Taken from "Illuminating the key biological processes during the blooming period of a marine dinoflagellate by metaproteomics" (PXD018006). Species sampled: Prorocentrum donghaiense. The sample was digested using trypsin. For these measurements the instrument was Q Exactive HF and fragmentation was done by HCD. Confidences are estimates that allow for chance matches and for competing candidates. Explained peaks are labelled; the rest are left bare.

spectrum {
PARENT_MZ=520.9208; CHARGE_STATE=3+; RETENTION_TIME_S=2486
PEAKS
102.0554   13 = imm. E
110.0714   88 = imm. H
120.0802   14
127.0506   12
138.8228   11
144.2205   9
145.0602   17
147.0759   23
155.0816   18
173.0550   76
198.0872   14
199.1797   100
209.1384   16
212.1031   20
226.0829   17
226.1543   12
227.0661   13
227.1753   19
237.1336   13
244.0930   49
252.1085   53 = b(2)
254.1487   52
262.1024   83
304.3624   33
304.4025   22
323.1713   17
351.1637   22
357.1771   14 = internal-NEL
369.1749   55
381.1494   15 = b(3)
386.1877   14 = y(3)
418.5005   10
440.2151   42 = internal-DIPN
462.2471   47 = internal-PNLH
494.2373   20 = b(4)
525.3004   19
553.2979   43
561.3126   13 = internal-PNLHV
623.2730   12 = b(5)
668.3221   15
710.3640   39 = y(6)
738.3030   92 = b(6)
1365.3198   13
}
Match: HNELEDIPNLHVM - 0.99
Mods: none
Chemical formula: C67H105N19O22S
Neutral mass: 1559.741 Da
Order taken from the database: H1-N2, P8-L10, H11-M13